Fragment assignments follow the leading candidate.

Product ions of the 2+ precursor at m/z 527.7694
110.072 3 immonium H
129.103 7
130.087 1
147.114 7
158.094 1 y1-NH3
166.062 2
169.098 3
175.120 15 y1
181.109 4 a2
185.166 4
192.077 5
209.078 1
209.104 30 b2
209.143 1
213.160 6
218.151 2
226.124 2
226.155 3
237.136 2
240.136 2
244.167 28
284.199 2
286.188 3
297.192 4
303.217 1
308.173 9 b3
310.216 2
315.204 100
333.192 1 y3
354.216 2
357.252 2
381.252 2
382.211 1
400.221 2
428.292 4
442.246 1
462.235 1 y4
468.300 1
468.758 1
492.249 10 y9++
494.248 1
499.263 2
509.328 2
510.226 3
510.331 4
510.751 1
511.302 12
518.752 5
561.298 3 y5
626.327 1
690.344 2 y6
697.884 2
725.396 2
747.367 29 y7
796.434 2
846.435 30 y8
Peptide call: AHVGEVEASR (0.99)
Monoisotopic mass: 1053.5203 Da
Share of listed intensity explained: 36%
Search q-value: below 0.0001
Protein: Hydantoinase/oxoprolinase family protein (DVU_2240, Q729V7)
Protein positions: 345-354

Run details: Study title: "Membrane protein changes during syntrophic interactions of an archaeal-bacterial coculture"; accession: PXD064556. Species in the dataset: Nitratidesulfovibrio vulgaris str. Hildenborough and Methanococcus maripaludis S2. Sample conditions: material: whole cells; medium: CCMA medium, anaerobic, 37 °C; time: stationary phase. Peptides were produced with trypsin as the protease. Instrument: Orbitrap Exploris 480, HCD.